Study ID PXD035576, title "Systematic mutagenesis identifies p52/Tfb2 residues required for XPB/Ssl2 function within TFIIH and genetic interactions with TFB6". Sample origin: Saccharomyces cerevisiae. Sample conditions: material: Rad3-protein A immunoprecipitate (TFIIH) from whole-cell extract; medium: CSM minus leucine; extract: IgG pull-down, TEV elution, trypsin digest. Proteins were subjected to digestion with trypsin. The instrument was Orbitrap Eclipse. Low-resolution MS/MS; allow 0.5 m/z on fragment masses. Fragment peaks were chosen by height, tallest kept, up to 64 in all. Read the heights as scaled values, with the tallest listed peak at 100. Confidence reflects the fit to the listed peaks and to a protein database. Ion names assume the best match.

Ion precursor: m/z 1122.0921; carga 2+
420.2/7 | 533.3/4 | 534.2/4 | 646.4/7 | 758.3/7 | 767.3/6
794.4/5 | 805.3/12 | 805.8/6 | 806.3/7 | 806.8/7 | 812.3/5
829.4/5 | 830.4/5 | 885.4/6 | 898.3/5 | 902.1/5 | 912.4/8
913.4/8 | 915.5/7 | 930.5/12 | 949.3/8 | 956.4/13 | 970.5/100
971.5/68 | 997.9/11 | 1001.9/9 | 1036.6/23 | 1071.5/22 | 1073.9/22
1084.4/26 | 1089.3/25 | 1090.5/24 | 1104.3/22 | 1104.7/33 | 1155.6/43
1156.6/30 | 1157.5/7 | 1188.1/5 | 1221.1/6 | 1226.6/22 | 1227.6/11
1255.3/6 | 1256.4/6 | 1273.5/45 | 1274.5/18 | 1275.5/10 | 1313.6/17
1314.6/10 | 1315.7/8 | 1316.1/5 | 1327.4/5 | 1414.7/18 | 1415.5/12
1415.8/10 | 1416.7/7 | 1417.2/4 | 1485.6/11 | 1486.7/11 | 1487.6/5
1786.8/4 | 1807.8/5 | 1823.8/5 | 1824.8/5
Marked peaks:
- y4, 420.2
- y5, 533.3
- y6, 646.4
- y9, 970.5
- y11, 1155.6
- y12, 1226.6
- y13, 1313.6
- y14, 1414.7
- y15, 1485.6
- y18, 1786.8
- y20²⁺, 1036.6
- b7, 758.3
- b8, 829.4
- b9, 930.5
- b13, 1273.5
- b18, 1823.8
- b8-NH3, 812.3
- b9-H2O, 912.4
- b11-NH3, 1071.5
- y9+i, 971.5
- y11+i, 1156.6
- y12+i, 1227.6
- b13+i, 1274.5
- y13+i, 1314.6
- y15+i, 1486.7
- b18+i, 1824.8
Top hit: NGWVTSLATSAGQPNLLLSASR (very high)
Mods: none | Precursor error: -0.4 ppm | Cleavages seen: 11 of 21 | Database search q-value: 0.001 | From protein: Small ribosomal subunit protein RACK1 (ASC1, P38011) | Protein positions: 17-38 | Neutral mass: 2242.170 Da | Specificity: one end was not made by the enzyme | Residues whose order the peaks leave open: N1-G2, W3-V4, T5-L7, G12-Q13, P14-L16, S19-R22